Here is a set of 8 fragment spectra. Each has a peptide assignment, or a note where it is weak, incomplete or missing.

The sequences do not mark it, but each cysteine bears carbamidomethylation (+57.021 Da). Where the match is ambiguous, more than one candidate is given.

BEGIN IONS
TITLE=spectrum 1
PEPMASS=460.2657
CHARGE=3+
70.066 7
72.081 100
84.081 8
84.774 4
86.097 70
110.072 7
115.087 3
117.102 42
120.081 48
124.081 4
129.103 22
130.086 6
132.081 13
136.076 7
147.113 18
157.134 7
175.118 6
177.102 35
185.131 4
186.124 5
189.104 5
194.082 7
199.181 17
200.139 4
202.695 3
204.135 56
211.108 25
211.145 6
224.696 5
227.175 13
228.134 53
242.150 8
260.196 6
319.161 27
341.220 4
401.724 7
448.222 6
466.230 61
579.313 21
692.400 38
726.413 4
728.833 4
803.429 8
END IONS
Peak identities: none made
Top candidate: no peptide assigned

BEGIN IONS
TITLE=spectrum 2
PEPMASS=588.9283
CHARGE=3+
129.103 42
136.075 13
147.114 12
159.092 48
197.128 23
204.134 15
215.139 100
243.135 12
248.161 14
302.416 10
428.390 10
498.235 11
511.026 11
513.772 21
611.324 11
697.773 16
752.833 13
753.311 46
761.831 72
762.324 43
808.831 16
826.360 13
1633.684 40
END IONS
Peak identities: none made
Top candidate: no reliable match

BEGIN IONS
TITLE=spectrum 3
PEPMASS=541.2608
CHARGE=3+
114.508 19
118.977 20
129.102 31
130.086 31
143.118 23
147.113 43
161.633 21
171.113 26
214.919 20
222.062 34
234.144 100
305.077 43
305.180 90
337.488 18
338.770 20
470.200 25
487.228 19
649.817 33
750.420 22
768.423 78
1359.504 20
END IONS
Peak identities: none made
Top candidate: not identified

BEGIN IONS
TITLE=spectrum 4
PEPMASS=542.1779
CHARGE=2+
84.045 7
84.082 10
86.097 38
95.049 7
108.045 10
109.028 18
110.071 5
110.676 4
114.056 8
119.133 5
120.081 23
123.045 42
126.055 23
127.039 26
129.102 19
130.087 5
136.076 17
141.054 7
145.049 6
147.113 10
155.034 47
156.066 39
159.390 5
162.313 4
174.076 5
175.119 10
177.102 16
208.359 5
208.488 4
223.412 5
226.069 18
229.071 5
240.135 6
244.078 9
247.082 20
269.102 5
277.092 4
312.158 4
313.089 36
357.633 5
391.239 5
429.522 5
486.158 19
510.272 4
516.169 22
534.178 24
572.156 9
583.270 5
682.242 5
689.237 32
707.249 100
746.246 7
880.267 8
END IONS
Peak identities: none made
Top candidate: no confident match

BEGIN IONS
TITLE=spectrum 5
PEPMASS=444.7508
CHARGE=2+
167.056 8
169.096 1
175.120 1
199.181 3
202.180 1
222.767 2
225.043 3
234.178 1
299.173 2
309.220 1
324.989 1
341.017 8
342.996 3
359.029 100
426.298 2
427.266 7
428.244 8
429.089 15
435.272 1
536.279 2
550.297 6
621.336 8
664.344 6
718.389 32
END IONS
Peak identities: {"y1 +R": 175.120, "y3 +LF": 435.272, "y4 +D": 550.297, "y5 +A": 621.336, "y6 +P": 718.389}
Top candidate: VAPADLFR - high
Error: +0.6 ppm
Backbone bonds with an ion: 5 of 7

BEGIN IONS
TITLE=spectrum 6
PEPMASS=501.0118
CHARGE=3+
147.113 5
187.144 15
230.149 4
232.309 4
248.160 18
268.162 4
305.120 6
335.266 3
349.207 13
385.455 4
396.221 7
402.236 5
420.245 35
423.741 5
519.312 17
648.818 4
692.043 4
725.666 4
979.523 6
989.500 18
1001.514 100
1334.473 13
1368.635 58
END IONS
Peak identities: none made
Top candidate: no peptide assigned

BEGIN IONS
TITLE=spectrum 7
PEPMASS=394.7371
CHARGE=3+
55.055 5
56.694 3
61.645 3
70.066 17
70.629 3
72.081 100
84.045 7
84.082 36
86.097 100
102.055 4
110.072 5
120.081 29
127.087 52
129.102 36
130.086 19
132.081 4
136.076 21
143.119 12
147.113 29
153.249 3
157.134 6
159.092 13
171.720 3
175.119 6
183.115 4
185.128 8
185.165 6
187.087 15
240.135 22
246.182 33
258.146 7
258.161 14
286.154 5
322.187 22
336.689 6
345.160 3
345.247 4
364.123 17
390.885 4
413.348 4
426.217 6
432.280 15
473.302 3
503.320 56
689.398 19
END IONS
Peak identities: none made
Top candidate: no reliable match

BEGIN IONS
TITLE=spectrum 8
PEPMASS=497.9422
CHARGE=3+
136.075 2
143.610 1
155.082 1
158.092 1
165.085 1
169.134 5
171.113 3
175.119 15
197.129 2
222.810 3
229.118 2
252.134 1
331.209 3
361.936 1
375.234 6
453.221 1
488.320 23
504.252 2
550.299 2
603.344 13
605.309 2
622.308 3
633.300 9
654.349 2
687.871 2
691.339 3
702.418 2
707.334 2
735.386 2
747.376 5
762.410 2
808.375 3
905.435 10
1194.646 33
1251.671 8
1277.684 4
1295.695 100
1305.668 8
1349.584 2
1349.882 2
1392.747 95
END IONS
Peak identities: none made
Top candidate: unknown

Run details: The sample material stems from Verticillium dahliae JR2. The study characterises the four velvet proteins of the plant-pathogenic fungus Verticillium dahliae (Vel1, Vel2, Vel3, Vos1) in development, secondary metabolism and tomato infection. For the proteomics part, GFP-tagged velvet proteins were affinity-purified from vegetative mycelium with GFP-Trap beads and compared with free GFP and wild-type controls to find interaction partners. Mycelium grown 72 h in potato dextrose medium; lysate GFP-Trap pull-down, glycine elution, chloroform-methanol precipitation, RapiGest, trypsin digestion, StageTip cleanup; nanoLC on PepMap C18 50 cm column, Q Exactive HF, HCD, label-free quantification. Proteolysis was carried out with trypsin. The data come from Q Exactive HF. Fragment peaks have been charge-reduced to 1+ wherever their charge could be determined.